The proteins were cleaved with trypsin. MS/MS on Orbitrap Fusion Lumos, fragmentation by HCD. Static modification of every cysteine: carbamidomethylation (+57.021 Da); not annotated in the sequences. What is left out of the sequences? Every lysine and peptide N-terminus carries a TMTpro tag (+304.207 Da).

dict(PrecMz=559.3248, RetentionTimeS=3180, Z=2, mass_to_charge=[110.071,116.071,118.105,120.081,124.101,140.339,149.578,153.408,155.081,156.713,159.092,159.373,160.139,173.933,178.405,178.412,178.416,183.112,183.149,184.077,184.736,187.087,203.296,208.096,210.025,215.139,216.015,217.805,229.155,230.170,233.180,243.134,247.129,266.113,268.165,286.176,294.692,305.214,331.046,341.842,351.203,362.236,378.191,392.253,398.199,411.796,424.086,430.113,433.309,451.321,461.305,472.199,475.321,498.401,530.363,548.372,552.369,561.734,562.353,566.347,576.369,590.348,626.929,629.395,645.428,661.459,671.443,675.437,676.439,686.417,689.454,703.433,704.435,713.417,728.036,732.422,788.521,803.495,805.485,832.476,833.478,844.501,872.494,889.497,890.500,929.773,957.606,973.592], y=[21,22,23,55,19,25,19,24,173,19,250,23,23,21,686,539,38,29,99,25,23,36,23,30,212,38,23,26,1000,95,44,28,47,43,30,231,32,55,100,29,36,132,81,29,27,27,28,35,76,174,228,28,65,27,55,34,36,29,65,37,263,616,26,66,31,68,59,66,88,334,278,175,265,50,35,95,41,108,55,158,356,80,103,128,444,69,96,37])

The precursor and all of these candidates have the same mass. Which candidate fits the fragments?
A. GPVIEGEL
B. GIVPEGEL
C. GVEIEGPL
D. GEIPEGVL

C, GVEIEGPL. Matches among the b and y ions: 2 for A, 3 for B, 8 for C and 1 for D.

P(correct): 0.98
Fragment assignments: 229.155 -> y2; 590.348 -> b3; 286.176 -> y3; 461.305 -> b2; 703.433 -> b4; 832.476 -> b5; 362.236 -> b1; 889.497 -> b6; 433.309 -> a2; 675.437 -> a4; 562.353 -> a3; 305.214 -> tag ion; 268.165 -> y3-H2O